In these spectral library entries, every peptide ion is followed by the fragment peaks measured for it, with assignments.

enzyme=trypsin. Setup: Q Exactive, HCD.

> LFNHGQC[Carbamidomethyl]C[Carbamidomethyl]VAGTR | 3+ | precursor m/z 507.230
#1 120.07 Th, 1
#2 120.08 Th, 16 (immonium F)
#3 120.09 Th, 1
#4 129.10 Th, 3
#5 133.04 Th, 14 (immonium C(cam))
#6 136.07 Th, 14
#7 158.09 Th, 2 (y1-NH3)
#8 173.13 Th, 2
#9 175.12 Th, 13 (y1)
#10 178.06 Th, 4
#11 182.08 Th, 12
#12 185.16 Th, 22
#13 186.09 Th, 2 (int. GQ)
#14 213.16 Th, 18
#15 232.11 Th, 3
#16 233.16 Th, 13 (a2)
#17 252.11 Th, 4 (int. NH)
#18 259.14 Th, 3 (y2-NH3)
#19 270.18 Th, 4
#20 293.66 Th, 4
#21 296.12 Th, 14
#22 298.15 Th, 3
#23 316.16 Th, 3 (y3-NH3)
#24 333.18 Th, 29 (y3)
#25 357.68 Th, 4
#26 375.20 Th, 4 (b3)
#27 387.19 Th, 3 (y4-NH3)
#28 404.22 Th, 100 (y4)
#29 429.18 Th, 4 (b7(2+))
#30 437.70 Th, 9
#31 439.56 Th, 3
#32 471.26 Th, 9
#33 495.20 Th, 3
#34 503.29 Th, 36 (y5)
#35 560.27 Th, 18
#36 561.28 Th, 4
#37 573.25 Th, 10 (y10(2+))
#38 584.25 Th, 8
#39 607.31 Th, 3
#40 614.24 Th, 3
#41 663.32 Th, 17 (y6)
#42 695.29 Th, 9 (y12-NH3(2+))
#43 697.33 Th, 19 (b6)
#44 703.80 Th, 10 (y12(2+))
#45 823.35 Th, 11 (y7)
#46 857.36 Th, 11 (b7)
#47 911.41 Th, 4
#48 926.39 Th, 11
#49 927.38 Th, 4
#50 1008.43 Th, 13 (y9)
Reliability: 90%

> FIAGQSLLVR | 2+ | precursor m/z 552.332
#1 120.08 Th, 27 (immonium F)
#2 129.10 Th, 3
#3 130.07 Th, 12
#4 136.08 Th, 25
#5 146.06 Th, 6
#6 147.11 Th, 2
#7 157.13 Th, 2
#8 158.06 Th, 2
#9 159.09 Th, 9
#10 169.10 Th, 3
#11 170.06 Th, 3
#12 174.08 Th, 2
#13 175.12 Th, 8 (y1)
#14 183.11 Th, 2 (int. SL-H2O)
#15 183.15 Th, 3
#16 201.07 Th, 2
#17 201.12 Th, 8 (int. SL)
#18 205.10 Th, 1
#19 211.14 Th, 2
#20 219.08 Th, 10
#21 227.17 Th, 2 (int. LL)
#22 233.09 Th, 2
#23 233.16 Th, 51 (a2)
#24 233.19 Th, 2
#25 251.10 Th, 1
#26 261.16 Th, 19 (b2)
#27 267.12 Th, 2
#28 279.10 Th, 3
#29 288.20 Th, 2
#30 372.19 Th, 2
#31 387.27 Th, 5 (y3)
#32 392.21 Th, 2
#33 493.09 Th, 2
#34 500.35 Th, 2 (y4)
#35 516.31 Th, 2
#36 560.28 Th, 3
#37 587.39 Th, 11 (y5)
#38 688.36 Th, 7
#39 715.45 Th, 3 (y6)
#40 772.47 Th, 23 (y7)
#41 825.50 Th, 2 (y8-H2O)
#42 826.47 Th, 3 (y8-NH3)
#43 843.50 Th, 100 (y8)
#44 874.45 Th, 3
#45 956.59 Th, 2 (y9)
Reliability: 99%

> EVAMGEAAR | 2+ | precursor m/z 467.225
#1 110.07 Th, 2
#2 129.10 Th, 62
#3 130.09 Th, 2
#4 136.08 Th, 10
#5 147.11 Th, 3
#6 157.10 Th, 5
#7 158.09 Th, 5 (y1-NH3)
#8 173.13 Th, 4
#9 175.12 Th, 23 (y1)
#10 183.15 Th, 3
#11 186.09 Th, 4
#12 186.12 Th, 2
#13 189.47 Th, 2
#14 192.87 Th, 2
#15 225.32 Th, 2
#16 226.12 Th, 2
#17 229.13 Th, 4 (y2-NH3)
#18 235.14 Th, 3
#19 246.16 Th, 22 (y2)
#20 247.11 Th, 19
#21 269.13 Th, 2
#22 272.12 Th, 3 (int. EAA)
#23 275.10 Th, 3
#24 297.12 Th, 2
#25 302.11 Th, 2
#26 346.18 Th, 3
#27 374.17 Th, 7
#28 375.20 Th, 8
#29 403.23 Th, 4
#30 416.72 Th, 2
#31 417.22 Th, 11
#32 431.19 Th, 4 (b4)
#33 446.24 Th, 8 (y4)
#34 460.22 Th, 2 (a5)
#35 471.07 Th, 2
#36 488.21 Th, 3 (b5)
#37 503.26 Th, 25 (y5)
#38 542.27 Th, 2
#39 543.25 Th, 3
#40 556.85 Th, 2
#41 560.28 Th, 100
#42 589.31 Th, 7
#43 590.31 Th, 11
#44 659.35 Th, 6
#45 704.33 Th, 13
#46 705.34 Th, 37 (y7)
#47 710.76 Th, 2
#48 833.43 Th, 3
Reliability: 95%